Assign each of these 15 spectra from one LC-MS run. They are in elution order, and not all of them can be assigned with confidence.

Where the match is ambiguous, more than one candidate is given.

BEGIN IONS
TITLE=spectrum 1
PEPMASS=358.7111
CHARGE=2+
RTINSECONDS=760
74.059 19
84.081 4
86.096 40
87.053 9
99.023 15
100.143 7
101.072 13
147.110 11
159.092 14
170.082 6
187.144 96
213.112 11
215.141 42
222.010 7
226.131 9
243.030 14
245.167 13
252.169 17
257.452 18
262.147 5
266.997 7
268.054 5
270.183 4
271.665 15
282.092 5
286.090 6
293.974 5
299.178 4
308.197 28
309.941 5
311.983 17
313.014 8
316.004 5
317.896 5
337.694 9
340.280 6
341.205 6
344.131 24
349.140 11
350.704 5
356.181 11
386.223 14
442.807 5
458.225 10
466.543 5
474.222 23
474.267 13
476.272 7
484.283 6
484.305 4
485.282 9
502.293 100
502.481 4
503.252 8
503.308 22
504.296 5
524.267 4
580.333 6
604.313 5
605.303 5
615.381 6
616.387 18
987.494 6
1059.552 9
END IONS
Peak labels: none
Sequence: unidentified
Neutral mass: 715.408 Da

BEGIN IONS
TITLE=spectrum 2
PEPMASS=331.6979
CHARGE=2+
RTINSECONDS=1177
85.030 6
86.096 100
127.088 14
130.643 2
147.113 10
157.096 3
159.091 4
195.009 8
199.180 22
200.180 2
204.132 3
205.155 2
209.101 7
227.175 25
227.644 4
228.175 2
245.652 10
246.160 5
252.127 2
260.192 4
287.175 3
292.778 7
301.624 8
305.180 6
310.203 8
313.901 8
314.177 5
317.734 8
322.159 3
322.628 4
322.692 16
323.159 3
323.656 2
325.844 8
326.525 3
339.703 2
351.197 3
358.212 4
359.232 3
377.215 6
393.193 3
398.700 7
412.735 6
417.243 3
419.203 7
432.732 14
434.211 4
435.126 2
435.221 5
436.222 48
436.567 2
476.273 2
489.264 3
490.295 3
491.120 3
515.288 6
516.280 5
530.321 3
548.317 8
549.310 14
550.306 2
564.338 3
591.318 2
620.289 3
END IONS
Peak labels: none
Sequence: unknown
Neutral mass: 661.381 Da

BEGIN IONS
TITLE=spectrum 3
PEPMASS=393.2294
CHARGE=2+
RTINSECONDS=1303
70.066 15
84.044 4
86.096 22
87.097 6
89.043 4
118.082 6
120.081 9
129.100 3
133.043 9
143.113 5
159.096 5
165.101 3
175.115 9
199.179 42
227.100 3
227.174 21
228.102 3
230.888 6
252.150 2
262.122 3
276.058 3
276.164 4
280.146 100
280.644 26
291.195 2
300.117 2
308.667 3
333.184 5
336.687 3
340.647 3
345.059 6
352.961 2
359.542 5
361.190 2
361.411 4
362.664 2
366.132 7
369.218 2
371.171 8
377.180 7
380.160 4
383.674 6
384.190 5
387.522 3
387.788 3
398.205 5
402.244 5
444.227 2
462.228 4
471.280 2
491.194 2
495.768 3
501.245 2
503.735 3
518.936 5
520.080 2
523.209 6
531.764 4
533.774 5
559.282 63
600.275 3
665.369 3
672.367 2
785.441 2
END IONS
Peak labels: 70.066 Imm-P | 84.044 Imm-E-H2O | 86.096 Imm-L/I | 175.115 y1 | 199.179 a2 | 227.100 internal PE | 227.174 b2 | 276.164 y2 | 280.146 y5^2 | 333.184 y3 | 336.687 y6^2 | 444.227 y4-H2O | 462.228 y4 | 559.282 y5 | 672.367 y6
Sequence: LLPEGTR
Probability correct: 90%
Molecular formula: C34H60N10O11
Neutral mass: 784.444 Da
Stretches of unproven order: none

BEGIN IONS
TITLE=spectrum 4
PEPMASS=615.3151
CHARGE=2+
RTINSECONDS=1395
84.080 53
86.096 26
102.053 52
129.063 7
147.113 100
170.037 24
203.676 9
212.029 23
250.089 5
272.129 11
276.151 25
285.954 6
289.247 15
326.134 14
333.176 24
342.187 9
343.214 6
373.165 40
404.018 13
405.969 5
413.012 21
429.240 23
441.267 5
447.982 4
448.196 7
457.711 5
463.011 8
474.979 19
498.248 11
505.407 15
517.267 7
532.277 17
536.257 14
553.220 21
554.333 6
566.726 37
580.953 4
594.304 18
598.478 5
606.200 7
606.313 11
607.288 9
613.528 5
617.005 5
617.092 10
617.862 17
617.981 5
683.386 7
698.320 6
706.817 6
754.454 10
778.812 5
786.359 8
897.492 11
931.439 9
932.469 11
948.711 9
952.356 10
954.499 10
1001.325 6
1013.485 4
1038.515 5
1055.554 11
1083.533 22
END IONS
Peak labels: none
Sequence: no reliable match
Neutral mass: 1228.616 Da

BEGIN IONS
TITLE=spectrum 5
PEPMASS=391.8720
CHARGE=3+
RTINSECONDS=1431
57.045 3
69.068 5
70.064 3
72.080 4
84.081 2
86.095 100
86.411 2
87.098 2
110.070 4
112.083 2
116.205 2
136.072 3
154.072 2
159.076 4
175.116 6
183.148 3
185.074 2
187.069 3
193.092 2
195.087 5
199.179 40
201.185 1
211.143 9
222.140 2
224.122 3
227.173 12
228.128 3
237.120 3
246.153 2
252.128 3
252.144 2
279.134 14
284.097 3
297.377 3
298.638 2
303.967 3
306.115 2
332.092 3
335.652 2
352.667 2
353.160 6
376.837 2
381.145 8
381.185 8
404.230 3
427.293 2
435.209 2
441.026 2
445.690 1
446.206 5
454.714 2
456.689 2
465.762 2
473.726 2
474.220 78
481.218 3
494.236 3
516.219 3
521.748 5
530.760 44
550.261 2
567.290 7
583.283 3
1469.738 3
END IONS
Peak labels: none
Sequence: unknown
Neutral mass: 1172.594 Da

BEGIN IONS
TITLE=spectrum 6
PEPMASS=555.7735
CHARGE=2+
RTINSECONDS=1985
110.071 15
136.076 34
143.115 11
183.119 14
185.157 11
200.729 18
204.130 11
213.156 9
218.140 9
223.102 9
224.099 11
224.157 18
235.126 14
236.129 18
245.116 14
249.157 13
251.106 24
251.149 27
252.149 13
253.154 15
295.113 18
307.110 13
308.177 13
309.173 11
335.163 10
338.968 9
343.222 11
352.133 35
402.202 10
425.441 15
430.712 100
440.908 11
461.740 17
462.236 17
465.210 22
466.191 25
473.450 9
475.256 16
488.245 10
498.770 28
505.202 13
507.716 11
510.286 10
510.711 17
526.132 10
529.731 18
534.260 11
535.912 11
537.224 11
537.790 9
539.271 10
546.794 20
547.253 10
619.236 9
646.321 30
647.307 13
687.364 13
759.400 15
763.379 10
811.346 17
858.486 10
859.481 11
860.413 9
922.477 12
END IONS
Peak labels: 136.076 Imm-Y | 352.133 b3 | 461.740 y8^2 | 465.210 b4 | 475.256 y4 | 547.253 parent-NH3^2 | 646.321 y6 | 759.400 y7 | 922.477 y8
Sequence: GMYLGNSVNR
Probability correct: 50%
Could also be: something unlisted 50%
Neutral mass: 1109.532 Da

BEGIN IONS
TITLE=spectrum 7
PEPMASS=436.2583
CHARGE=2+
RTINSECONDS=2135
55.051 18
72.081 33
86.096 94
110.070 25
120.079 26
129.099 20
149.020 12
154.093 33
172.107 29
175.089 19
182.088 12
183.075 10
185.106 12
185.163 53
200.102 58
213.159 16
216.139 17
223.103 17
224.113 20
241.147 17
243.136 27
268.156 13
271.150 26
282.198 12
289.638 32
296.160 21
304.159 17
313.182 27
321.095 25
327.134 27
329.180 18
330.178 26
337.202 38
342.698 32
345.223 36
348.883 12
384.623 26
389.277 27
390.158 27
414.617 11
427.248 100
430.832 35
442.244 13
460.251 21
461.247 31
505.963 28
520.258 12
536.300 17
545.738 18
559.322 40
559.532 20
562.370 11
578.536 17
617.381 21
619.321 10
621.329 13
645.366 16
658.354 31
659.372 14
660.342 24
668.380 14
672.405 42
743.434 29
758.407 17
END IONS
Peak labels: 72.081 Imm-V | 86.096 Imm-L/I | 172.107 a2 | 183.075 b2-NH3 | 200.102 b2 | 296.160 b3-NH3 | 313.182 b3 | 345.223 y3 | 427.248 parent-H2O^2 | 442.244 y4-H2O | 460.251 y4 | 559.322 y5 | 672.405 y6 | 743.434 y7
Sequence: QAIVDGLR
Probability correct: 70%
Could also be: something unlisted 30%
Neutral mass: 870.502 Da

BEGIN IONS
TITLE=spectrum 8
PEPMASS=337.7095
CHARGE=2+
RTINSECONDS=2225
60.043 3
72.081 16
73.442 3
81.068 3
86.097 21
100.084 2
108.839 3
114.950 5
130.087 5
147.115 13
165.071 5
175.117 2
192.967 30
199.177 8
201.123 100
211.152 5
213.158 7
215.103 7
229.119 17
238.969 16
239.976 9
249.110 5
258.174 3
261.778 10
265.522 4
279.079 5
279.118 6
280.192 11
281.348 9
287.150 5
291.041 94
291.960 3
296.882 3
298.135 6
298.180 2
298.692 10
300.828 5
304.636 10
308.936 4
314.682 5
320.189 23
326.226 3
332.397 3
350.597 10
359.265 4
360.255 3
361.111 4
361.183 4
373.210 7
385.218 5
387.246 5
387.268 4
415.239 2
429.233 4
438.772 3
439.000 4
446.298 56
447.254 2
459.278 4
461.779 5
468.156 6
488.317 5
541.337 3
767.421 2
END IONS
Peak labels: none
Sequence: unassigned
Neutral mass: 673.404 Da

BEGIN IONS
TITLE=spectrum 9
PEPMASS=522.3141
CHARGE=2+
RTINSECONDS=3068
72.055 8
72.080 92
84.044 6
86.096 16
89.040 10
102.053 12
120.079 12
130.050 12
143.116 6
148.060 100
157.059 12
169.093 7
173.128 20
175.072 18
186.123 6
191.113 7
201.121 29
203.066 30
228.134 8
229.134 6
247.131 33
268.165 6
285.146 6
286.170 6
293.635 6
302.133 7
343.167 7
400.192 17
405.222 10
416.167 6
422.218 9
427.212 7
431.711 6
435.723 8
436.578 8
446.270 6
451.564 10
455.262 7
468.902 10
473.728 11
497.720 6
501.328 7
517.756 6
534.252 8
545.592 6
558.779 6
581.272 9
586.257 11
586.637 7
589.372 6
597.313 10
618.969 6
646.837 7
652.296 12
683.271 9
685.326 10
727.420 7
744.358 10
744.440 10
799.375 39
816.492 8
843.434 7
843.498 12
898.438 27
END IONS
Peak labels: 72.080 Imm-V | 86.096 Imm-L/I | 173.128 a2 | 201.121 b2 | 229.134 y2-NH3 | 446.270 y4 | 727.420 y7-NH3 | 744.440 y7 | 843.498 y8
Sequence: TVVNAISLAR
Probability correct: 45%
Could also be: something unlisted 55%
Neutral mass: 1042.614 Da
Probable second peptide in the scan: SDVFHVNVE (2+, m/z 523.25): 148.060 y1 | 203.066 b2 | 247.131 y2 | 302.133 b3 | 685.326 b6 | 799.375 b7 | 843.434 y7 | 898.438 b8

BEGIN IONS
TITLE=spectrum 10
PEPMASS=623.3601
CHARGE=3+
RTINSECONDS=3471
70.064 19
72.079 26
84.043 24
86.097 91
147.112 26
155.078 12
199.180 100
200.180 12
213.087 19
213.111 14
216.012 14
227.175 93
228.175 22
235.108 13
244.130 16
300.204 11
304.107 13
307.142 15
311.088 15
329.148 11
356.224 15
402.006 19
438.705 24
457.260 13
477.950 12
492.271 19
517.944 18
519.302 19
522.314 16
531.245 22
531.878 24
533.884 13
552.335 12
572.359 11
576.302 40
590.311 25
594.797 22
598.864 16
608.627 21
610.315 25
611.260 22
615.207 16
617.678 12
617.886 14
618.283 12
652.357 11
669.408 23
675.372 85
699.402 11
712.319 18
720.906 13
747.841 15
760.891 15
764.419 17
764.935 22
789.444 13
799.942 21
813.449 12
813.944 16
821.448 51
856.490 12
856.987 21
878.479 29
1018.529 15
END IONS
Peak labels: none
Sequence: no reliable match
Neutral mass: 1867.058 Da

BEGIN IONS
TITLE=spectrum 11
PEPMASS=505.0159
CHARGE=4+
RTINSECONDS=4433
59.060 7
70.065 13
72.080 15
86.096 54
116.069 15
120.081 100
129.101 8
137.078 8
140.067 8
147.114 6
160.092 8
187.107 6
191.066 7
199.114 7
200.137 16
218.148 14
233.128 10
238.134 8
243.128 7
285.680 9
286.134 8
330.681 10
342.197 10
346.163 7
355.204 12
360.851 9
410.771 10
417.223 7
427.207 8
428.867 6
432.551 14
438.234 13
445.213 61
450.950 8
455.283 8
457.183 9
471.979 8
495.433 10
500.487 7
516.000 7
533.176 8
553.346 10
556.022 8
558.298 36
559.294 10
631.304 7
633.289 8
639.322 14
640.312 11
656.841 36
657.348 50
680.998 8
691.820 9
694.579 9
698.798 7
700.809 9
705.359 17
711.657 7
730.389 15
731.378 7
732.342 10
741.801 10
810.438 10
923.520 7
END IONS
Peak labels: none
Sequence: no peptide assigned
Neutral mass: 2016.034 Da

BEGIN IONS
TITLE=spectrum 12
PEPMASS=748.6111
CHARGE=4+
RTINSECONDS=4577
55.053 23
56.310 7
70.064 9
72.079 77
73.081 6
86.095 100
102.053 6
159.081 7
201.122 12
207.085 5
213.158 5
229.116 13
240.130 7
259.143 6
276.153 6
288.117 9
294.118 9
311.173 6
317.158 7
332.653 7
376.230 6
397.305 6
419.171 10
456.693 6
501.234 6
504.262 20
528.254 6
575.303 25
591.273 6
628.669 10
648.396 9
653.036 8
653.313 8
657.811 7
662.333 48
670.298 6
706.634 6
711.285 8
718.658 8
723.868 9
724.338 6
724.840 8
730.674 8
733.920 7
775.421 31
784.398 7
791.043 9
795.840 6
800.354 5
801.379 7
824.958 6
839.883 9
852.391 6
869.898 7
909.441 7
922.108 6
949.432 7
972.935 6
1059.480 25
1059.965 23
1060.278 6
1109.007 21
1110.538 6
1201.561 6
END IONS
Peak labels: none
Sequence: not identified
Neutral mass: 2990.415 Da

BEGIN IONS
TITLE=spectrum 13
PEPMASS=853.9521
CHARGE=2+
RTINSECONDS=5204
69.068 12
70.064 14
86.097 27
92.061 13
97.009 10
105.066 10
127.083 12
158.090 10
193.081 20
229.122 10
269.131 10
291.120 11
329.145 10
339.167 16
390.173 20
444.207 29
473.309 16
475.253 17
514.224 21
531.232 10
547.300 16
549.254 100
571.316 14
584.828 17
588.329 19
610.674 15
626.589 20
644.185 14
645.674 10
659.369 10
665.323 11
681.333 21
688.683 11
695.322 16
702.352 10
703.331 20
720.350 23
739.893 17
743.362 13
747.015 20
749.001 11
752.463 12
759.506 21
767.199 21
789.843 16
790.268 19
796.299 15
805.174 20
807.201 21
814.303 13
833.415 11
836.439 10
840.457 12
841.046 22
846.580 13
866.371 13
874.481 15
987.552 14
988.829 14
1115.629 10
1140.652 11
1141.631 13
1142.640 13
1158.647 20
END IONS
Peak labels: none
Sequence: no reliable match
Neutral mass: 1705.890 Da

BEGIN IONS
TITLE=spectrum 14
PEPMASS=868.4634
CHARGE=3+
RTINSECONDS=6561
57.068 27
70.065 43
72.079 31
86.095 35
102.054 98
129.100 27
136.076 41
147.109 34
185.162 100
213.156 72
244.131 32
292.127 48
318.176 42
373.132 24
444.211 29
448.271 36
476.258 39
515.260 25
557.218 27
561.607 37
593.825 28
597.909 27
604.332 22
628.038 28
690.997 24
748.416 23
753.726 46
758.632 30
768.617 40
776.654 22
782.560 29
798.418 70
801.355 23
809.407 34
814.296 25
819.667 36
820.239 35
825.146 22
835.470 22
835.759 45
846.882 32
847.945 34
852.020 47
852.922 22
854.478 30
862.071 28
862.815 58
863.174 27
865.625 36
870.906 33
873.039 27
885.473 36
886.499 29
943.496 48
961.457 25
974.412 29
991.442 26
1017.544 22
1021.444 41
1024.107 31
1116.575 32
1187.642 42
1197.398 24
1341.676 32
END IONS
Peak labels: none
Sequence: unassigned
Neutral mass: 2602.368 Da

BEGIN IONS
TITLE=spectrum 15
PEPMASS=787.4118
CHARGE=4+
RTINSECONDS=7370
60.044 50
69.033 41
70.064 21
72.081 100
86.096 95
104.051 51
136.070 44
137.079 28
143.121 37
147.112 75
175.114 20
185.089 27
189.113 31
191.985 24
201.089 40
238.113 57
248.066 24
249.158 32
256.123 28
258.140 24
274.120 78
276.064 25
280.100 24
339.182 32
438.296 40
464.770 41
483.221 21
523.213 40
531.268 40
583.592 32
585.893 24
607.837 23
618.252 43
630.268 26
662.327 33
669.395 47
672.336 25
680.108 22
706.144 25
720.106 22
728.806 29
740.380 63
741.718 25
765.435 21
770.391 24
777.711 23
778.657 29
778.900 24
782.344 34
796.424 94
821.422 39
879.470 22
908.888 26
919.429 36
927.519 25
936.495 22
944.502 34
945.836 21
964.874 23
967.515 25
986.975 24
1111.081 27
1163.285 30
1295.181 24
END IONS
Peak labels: none
Sequence: no peptide assigned
Neutral mass: 3145.618 Da

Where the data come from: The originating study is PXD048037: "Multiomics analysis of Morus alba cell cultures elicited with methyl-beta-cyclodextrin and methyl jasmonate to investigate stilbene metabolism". The sample comes from Morus alba. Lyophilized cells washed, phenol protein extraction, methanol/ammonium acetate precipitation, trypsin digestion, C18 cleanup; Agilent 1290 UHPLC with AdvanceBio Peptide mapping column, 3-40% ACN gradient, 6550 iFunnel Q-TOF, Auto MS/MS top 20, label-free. The sample: material: suspension culture cells; extract: total protein, phenol extraction, tryptic digest. The sample was digested using trypsin. Measured on 6550 iFunnel Q-TOF LC/MS (CID).